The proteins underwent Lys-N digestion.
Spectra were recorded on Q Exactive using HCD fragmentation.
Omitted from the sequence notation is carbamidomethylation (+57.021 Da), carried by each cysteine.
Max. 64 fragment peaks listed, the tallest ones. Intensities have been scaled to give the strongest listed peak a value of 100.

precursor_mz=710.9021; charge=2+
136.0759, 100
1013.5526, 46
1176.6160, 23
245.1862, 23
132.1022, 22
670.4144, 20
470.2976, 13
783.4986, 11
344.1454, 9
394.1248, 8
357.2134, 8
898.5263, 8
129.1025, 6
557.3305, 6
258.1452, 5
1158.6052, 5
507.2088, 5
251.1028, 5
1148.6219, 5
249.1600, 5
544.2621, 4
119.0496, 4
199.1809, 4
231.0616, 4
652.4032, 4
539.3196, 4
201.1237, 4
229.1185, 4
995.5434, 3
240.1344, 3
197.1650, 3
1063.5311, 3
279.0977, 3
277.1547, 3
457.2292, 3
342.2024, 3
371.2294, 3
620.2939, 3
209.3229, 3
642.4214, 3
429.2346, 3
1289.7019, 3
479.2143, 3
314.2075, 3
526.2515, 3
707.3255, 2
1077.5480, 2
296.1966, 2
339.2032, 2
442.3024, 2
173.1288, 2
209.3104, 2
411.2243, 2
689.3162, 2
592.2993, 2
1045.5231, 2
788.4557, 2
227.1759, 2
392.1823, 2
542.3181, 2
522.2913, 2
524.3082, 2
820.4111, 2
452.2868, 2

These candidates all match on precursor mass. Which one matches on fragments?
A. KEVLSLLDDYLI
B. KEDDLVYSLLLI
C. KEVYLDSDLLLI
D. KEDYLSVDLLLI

Option A: KEVLSLLDDYLI. Matches among the b and y ions: 12 for A, 6 for B, 8 for C and 6 for D.

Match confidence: firm, 99%
Assignments:
| m/z | ion |
|---|---|
| 132.1022 | y1+ |
| 136.0759 | imm Y |
| 173.1288 | LS-CO internal |
| 201.1237 | LS internal |
| 227.1759 | y2-H2O+ |
| 229.1185 | EV internal |
| 231.0616 | DD internal |
| 240.1344 | b2-H2O+ |
| 245.1862 | y2+ |
| 249.1600 | YL-CO internal |
| 251.1028 | DY-CO internal |
| 258.1452 | b2+ |
| 277.1547 | YL internal |
| 279.0977 | DY internal |
| 296.1966 | LSL-H2O internal |
| 314.2075 | LSL internal |
| 339.2032 | b3-H2O+ |
| 342.2024 | EVL internal |
| 344.1454 | LDD internal |
| 357.2134 | b3+ |
| 392.1823 | DYL internal |
| 394.1248 | DDY internal |
| 429.2346 | EVLS internal |
| 442.3024 | a4+ |
| 452.2868 | b4-H2O+ |
| 457.2292 | LLDD internal |
| 470.2976 | b4+ |
| 507.2088 | LDDY internal |
| 539.3196 | b5-H2O+ |
| 557.3305 | b5+ |
| 620.2939 | y5-H2O+ |
| 642.4214 | a6+ |
| 652.4032 | b6-H2O+ |
| 670.4144 | b6+ |
| 783.4986 | b7+ |
| 898.5263 | b8+ |
| 995.5434 | b9-H2O+ |
| 1013.5526 | b9+ |
| 1148.6219 | a10+ |
| 1158.6052 | b10-H2O+ |
| 1176.6160 | b10+ |
| 1289.7019 | b11+ |